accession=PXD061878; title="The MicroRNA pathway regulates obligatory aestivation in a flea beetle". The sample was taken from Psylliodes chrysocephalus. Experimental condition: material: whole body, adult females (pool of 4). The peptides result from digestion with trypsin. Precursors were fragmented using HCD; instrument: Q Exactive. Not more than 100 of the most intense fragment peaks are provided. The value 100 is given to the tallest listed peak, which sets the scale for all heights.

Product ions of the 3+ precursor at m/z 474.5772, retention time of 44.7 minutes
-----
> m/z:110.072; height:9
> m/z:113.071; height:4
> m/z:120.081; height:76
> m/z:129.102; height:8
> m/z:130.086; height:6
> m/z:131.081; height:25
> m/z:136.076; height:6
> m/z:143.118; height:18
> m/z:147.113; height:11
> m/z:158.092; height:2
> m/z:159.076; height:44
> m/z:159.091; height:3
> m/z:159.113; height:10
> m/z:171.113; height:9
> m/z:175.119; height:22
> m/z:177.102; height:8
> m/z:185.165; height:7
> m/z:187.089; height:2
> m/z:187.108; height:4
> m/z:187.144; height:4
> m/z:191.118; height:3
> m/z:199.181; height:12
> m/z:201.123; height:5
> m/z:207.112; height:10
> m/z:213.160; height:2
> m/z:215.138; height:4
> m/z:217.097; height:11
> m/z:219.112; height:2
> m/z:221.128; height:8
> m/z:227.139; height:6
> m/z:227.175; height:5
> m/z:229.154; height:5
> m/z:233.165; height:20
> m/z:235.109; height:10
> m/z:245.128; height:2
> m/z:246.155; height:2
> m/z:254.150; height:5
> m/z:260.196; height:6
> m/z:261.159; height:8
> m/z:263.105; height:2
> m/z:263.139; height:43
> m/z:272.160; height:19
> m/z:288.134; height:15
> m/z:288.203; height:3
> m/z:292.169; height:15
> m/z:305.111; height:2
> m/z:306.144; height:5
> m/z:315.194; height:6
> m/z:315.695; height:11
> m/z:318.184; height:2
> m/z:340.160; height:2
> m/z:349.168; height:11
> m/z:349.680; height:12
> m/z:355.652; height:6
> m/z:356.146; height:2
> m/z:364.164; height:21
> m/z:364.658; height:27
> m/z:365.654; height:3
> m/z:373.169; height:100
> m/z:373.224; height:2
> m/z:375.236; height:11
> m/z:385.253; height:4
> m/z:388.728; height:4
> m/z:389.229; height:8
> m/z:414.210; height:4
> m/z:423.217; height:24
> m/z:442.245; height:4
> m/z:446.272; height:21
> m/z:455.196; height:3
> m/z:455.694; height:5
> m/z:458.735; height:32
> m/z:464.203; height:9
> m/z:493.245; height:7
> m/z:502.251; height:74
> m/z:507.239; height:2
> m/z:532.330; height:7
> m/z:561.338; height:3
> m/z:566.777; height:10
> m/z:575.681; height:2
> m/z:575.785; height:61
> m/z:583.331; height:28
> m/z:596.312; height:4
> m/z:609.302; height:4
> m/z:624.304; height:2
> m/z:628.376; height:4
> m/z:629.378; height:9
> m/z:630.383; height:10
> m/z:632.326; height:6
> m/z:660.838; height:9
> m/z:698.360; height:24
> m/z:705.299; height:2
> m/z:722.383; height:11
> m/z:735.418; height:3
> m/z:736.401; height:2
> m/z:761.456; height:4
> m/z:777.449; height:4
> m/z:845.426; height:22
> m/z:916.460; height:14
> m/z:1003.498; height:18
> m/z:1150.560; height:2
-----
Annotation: y1 175.119 | y2 288.203 | y3 375.236 | y4 446.272 | y5 583.331 | y5²⁺ 292.169 | y6 698.360 | y6²⁺ 349.680 | y7 845.426 | y7²⁺ 423.217 | y8 916.460 | y8²⁺ 458.735 | y9 1003.498 | y9²⁺ 502.251 | y10 1150.560 | y10²⁺ 575.785 | y11²⁺ 632.326 | y12²⁺ 660.838 | b2 159.076 | b3 272.160 | b12²⁺ 624.304 | y1-NH3 158.092 | y7-H2O²⁺ 414.210 | y9-H2O²⁺ 493.245 | y10-H2O²⁺ 566.777 | b3-H2O 254.150 | a2 131.081 | internal GL-CO 143.118 | internal GL 171.113 | internal AF-CO 191.118 | internal SI 201.123 | internal FS-CO 207.112 | internal FS-H2O 217.097 | internal AF 219.112 | internal LF-CO 233.165 | internal FS 235.109 | internal LF 261.159 | internal FSA-H2O 288.134 | internal FSA 306.144 | Imm-H 110.072 | Imm-F 120.081
Match: TGLFSAFDHASIR (confidence 99%)
Modifications: none; Mass error: -0.1 ppm; Share of listed intensity explained: 60%; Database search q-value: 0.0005; Neutral mass: 1420.710 Da; Cleavage: one end was not made by the enzyme